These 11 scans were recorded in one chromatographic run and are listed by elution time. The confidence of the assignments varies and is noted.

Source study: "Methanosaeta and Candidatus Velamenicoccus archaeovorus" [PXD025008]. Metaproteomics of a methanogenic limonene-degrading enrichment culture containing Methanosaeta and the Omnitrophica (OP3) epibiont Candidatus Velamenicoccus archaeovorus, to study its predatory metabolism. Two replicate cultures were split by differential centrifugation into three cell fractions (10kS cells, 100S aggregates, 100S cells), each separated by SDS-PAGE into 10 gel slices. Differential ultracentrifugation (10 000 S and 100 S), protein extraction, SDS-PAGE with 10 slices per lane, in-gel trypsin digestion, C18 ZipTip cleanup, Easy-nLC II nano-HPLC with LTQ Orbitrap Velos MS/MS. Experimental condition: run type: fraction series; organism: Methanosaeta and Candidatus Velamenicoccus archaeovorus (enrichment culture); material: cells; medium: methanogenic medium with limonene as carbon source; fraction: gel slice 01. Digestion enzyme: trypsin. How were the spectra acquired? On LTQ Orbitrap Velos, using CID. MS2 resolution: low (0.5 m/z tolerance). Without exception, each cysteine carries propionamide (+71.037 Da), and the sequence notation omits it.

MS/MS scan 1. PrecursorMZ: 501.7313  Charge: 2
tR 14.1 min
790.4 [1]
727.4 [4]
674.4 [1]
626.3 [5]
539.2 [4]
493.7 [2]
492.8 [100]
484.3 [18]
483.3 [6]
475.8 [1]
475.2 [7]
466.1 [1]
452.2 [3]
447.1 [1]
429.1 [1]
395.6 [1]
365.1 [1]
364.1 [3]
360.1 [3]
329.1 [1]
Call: QFTSSSSMK
Chance of being right: 0.98
Molecular formula: C41H67N11O16S
Matched intensity: 74%
Residues whose order the peaks leave open: Q1-F2, S6-K9
Peak labels: b3-NH3 at 360.1 | y7^2 at 364.1 | y4 at 452.2 | p-H2O^2 at 492.8 | y5 at 539.2 | y6 at 626.3 | y7 at 727.4

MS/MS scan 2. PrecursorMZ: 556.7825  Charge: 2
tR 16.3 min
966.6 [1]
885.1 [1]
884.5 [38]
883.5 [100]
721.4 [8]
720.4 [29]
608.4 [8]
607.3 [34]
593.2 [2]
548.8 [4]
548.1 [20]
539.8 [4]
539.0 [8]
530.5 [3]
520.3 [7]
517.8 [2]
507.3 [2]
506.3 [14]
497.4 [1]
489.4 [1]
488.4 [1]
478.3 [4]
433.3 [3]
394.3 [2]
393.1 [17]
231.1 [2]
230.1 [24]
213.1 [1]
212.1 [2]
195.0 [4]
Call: no reliable match

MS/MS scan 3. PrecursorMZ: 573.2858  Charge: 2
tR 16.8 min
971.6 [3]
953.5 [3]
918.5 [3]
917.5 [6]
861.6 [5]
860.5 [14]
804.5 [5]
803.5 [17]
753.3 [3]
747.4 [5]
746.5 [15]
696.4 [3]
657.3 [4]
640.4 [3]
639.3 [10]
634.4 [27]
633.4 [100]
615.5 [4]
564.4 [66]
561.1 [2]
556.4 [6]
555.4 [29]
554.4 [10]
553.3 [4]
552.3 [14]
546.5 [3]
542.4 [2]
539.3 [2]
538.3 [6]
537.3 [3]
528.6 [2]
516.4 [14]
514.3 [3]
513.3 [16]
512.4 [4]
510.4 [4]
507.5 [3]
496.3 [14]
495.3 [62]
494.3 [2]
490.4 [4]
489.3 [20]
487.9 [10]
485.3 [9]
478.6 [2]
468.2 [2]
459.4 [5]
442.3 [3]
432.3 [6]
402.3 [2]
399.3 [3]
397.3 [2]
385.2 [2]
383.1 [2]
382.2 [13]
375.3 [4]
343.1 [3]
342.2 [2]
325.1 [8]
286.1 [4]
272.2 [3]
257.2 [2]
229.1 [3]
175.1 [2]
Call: unassigned

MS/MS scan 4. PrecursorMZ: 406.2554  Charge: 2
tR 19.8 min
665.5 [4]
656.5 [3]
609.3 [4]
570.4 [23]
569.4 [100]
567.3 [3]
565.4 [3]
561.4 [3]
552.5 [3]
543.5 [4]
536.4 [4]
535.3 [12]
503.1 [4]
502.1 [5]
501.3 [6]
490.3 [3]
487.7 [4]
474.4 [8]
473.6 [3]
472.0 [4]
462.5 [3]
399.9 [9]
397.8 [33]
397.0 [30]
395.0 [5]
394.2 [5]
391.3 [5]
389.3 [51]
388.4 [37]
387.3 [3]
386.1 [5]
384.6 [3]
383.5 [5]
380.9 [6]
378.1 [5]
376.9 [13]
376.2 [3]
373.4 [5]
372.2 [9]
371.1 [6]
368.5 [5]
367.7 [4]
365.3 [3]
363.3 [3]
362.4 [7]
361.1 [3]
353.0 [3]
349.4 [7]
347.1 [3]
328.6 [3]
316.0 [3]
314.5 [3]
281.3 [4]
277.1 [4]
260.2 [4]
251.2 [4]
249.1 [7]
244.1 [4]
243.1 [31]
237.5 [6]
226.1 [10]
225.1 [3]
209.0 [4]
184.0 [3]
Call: NQPVILK
Chance of being right: 0.90
Molecular formula: C37H66N10O10
Matched intensity: 38%
Residues whose order the peaks leave open: N1-Q2, P3-I5
Peak labels: b2-H2O at 225.1 | b2-NH3 at 226.1 | b2 at 243.1 | y2 at 260.2 | p-H2O^2 at 397.0 | b5-NH3 at 535.3 | b5-NH3 isotope at 536.4 | y5 at 569.4 | y5 isotope at 570.4 | b6 at 665.5

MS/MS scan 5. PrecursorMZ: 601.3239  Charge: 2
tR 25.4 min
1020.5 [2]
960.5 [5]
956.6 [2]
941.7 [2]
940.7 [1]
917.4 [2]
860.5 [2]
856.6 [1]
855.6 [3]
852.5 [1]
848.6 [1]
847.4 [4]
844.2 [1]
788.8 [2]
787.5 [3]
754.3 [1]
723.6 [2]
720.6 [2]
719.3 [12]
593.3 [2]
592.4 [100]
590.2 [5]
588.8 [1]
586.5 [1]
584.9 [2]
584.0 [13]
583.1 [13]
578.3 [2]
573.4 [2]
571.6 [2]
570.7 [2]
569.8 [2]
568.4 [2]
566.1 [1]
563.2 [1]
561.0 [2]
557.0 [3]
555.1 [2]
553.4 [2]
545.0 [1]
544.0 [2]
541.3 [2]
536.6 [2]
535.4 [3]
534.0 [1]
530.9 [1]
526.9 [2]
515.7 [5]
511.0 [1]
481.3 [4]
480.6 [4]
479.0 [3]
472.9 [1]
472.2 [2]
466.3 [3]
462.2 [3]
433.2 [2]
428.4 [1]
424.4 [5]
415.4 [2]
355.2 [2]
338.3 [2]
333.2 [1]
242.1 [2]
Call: unknown

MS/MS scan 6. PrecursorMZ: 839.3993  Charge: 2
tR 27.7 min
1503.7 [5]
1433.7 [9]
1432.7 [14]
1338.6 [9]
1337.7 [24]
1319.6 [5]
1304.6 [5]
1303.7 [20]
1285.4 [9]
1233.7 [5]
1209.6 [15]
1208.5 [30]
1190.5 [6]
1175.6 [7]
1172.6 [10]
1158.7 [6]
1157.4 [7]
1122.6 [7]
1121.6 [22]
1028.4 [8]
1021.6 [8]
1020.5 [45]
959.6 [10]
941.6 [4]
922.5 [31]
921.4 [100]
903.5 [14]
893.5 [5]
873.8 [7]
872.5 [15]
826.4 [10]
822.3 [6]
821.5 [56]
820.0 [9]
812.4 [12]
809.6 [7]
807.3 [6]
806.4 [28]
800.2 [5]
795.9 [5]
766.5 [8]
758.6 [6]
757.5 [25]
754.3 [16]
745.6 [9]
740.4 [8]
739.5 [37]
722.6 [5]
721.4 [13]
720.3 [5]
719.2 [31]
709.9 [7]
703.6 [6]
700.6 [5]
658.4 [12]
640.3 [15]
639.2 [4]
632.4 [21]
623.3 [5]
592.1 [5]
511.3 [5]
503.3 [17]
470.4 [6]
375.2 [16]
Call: VEEENGVTWKMERA
Chance of being right: 0.40
Peak labels: y3 at 375.2 | b6-H2O at 640.3 | b6 at 658.4 | b7-H2O at 739.5 | b7 at 757.5 | b7 isotope at 758.6 | y7-H2O at 903.5 | y7 at 921.4 | y7 isotope at 922.5 | y8 at 1020.5 | y8 isotope at 1021.6 | b10 at 1172.6 | b11 at 1303.7 | b11 isotope at 1304.6 | b12 at 1432.7 | b12 isotope at 1433.7

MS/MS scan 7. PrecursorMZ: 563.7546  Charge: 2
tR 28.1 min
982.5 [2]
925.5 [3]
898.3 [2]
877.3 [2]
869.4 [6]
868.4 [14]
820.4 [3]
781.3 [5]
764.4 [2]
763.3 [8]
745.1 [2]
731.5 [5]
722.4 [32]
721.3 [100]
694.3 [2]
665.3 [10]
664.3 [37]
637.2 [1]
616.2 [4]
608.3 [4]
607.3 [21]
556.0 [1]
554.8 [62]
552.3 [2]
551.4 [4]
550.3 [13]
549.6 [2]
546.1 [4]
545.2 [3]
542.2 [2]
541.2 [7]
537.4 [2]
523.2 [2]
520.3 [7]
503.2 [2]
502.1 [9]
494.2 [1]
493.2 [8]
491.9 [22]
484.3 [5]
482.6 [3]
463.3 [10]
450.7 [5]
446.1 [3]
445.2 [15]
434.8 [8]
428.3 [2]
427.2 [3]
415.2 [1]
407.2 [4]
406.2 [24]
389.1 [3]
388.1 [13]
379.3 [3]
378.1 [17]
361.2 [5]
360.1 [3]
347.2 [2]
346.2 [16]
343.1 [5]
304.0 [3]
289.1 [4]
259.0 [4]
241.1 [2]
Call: unknown

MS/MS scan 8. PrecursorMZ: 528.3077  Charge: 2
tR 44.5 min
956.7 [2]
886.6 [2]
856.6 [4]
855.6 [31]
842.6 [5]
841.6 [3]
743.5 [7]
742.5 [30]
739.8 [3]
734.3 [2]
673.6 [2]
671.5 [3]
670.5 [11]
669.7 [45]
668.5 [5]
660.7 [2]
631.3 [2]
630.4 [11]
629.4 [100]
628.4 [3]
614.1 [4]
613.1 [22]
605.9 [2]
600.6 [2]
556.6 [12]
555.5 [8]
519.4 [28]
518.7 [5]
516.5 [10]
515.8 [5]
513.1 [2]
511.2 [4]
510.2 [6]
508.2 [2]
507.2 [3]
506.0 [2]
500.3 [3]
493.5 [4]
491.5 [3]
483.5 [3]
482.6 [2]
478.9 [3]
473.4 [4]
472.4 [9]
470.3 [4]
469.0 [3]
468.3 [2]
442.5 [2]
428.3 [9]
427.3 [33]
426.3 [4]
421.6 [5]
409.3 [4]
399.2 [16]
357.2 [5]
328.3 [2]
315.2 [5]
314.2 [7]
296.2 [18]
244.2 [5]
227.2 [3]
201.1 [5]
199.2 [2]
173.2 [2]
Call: not identified

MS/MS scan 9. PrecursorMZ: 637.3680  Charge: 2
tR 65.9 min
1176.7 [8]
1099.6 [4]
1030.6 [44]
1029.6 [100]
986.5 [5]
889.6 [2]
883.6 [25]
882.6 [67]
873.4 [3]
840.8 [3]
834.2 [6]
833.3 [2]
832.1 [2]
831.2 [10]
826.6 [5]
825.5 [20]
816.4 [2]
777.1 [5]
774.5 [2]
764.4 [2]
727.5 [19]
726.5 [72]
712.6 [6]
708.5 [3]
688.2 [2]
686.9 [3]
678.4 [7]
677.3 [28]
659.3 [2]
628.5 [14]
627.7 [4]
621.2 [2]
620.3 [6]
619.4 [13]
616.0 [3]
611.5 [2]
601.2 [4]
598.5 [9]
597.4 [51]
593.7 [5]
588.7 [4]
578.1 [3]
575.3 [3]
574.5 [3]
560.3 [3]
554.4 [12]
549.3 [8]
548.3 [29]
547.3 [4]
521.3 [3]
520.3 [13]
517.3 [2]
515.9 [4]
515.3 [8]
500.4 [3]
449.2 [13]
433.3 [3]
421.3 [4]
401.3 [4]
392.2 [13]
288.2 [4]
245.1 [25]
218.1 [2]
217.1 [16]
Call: unidentified

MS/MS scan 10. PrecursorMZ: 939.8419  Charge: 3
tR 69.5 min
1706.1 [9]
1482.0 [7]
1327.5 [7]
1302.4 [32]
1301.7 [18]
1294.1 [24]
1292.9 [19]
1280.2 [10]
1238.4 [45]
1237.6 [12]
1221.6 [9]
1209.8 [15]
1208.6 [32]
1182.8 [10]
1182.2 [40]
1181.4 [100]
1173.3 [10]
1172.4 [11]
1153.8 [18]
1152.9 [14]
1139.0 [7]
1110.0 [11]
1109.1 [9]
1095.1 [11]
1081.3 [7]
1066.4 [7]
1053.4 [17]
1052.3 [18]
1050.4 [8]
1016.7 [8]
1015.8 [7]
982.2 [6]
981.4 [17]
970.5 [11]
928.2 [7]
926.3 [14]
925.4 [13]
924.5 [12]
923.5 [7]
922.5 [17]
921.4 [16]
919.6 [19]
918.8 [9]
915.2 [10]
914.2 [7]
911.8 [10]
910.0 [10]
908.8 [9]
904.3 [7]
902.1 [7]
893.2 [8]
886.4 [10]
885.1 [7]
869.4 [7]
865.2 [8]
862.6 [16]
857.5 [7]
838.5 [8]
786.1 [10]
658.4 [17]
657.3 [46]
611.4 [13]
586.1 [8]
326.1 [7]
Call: no confident match

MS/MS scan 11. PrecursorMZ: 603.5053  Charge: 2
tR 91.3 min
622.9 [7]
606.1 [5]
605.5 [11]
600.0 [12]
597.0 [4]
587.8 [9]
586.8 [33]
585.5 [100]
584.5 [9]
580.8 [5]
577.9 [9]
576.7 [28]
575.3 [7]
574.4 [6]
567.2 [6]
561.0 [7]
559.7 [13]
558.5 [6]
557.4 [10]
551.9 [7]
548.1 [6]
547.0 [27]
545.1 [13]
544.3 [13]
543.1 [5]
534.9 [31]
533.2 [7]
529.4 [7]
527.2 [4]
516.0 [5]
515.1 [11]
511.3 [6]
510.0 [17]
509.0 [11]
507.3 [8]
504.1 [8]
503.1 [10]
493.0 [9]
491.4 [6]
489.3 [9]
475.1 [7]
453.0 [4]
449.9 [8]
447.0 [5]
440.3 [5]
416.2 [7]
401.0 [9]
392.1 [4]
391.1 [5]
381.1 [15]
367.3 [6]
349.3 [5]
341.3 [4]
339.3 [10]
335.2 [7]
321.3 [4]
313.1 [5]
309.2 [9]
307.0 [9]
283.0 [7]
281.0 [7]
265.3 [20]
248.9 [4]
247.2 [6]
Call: unassigned